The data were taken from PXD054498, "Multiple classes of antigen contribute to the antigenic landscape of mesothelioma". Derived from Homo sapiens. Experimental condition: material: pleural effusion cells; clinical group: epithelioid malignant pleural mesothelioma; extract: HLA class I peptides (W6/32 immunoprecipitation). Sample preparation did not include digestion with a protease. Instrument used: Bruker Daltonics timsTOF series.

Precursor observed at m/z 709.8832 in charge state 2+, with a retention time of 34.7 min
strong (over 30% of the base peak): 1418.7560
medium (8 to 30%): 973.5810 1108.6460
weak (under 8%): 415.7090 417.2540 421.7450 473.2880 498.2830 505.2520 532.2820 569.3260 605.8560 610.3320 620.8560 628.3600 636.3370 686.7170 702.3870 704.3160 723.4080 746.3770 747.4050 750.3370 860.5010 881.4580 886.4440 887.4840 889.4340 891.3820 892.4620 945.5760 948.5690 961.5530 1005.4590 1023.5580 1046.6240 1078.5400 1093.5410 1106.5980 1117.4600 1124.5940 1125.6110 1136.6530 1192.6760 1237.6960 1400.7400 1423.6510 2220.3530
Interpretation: RFIDSKLIYTY (very high, 99%)
PTMs: none
Molecular formula: C68H103N15O18
Calculated mass: 1417.7606 Da
Explained intensity: 72%
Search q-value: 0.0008
Protein: Unconventional myosin-Va (MYO5A, Q9Y4I1)
Residues: 92-102
Protein's organism: Homo sapiens
Fragment assignments: y_7 887.4840 | b_3 417.2540 | b_4 532.2820 | b_6 747.4050 | b_7 860.5010 | b_8 973.5810 | b_9 1136.6530 | b_10 1237.6960 | b_7-H2O 2+ 421.7450 | b_10-H2O 2+ 610.3320 | a_8 945.5760 | a_9 1108.6460 | p 1418.7560